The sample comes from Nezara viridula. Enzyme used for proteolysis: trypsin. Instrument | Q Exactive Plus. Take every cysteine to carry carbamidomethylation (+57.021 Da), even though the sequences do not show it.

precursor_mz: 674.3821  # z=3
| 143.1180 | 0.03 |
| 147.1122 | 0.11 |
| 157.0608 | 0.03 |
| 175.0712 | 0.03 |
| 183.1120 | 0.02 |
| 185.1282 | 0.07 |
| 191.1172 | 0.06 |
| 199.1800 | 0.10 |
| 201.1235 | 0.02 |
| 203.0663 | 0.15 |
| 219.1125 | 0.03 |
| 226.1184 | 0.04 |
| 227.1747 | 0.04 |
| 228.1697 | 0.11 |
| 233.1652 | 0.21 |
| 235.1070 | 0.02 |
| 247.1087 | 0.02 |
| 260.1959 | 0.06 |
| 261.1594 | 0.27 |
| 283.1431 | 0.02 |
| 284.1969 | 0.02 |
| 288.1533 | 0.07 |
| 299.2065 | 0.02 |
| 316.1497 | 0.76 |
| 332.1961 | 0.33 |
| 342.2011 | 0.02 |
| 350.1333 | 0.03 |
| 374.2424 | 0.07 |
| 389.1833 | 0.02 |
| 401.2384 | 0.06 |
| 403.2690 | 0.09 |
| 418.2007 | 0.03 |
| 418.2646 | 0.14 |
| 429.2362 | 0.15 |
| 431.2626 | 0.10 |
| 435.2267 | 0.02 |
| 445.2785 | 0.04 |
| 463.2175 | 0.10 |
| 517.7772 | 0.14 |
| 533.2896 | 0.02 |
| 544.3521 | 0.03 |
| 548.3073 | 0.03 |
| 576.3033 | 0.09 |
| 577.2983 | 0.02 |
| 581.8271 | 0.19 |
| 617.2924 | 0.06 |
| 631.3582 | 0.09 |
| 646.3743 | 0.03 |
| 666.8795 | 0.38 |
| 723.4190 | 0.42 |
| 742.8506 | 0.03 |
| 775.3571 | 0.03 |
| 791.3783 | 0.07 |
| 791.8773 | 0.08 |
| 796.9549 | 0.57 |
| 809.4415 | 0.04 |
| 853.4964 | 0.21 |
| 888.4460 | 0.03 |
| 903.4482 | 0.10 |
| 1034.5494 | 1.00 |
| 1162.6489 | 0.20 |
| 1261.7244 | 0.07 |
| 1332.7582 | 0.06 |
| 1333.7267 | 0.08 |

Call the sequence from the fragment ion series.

Taking the precursor at m/z 674.3821 with its charge of 3+, we get a neutral mass of 2020.124 Da.

We read the y series from the C-terminus, starting from water plus a proton (19.018):
y1 147.1122: +128.0944 = K
y2 260.1959: +113.0837 = L/I
y4 418.2646: +158.0687 = a mass that would fit A + S, or G + T
y5 533.2896: +115.0250 = D
y6 646.3743: +113.0847 = L/I
y7 809.4415: +163.0672 = Y
y9 1034.5494: +225.1079 = a mass that would fit P + Q
y10 1162.6489: +128.0995 = K
y11 1261.7244: +99.0755 = V
y12 1332.7582: +71.0338 = A
Beyond the last y ion, up to the whole peptide (MH+): 688.37 = a stretch of undetermined residues

Here is the b series, read from the N-terminus and starting from a proton (1.007):
b2 203.0663: +202.0590 = a mass that would fit A + M, or D + S
b3 316.1497: +113.0834 = L/I
b4 429.2362: +113.0865 = L/I
b5 576.3033: +147.0671 = F

Between the cleavages of b 576.3033 and y 1332.7582, by the precursor mass: 113.08 = L/I

From these steps alone: [202.0590]LLFLAVK[225.1079]YLD[158.0687]LK. Any L could be I.

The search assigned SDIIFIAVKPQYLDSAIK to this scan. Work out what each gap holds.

202.0590 = SD (calculated 202.059)
225.1079 = PQ (calculated 225.111)
158.0687 = SA (calculated 158.069)
The peptide's calculated mass is 2020.124 Da.

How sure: 0.99
Peak labels:
147.1122	y1
175.0712	a2
185.1282	internal-IA
199.1800	internal-II-CO
201.1235	y4-NH3^2+
203.0663	b2
226.1184	internal-PQ
227.1747	internal-II
228.1697	internal-VK
233.1652	internal-IF-CO
260.1959	y2
261.1594	internal-IF
284.1969	internal-IAV
288.1533	a3
299.2065	internal-AVK
316.1497	b3
332.1961	internal-FIA
342.2011	internal-DII
374.2424	internal-IIF
389.1833	internal-PQY
401.2384	y4-NH3
418.2646	y4
429.2362	b4
431.2626	internal-FIAV
445.2785	internal-IFIA
517.7772	y9^2+
533.2896	y5
548.3073	a5
576.3033	b5
581.8271	y10^2+
617.2924	internal-PQYLD
631.3582	y11^2+
646.3743	y6
666.8795	y12^2+
723.4190	y13^2+
796.9549	y14^2+
809.4415	y7
853.4964	y15^2+
1034.5494	y9
1162.6489	y10
1261.7244	y11
1332.7582	y12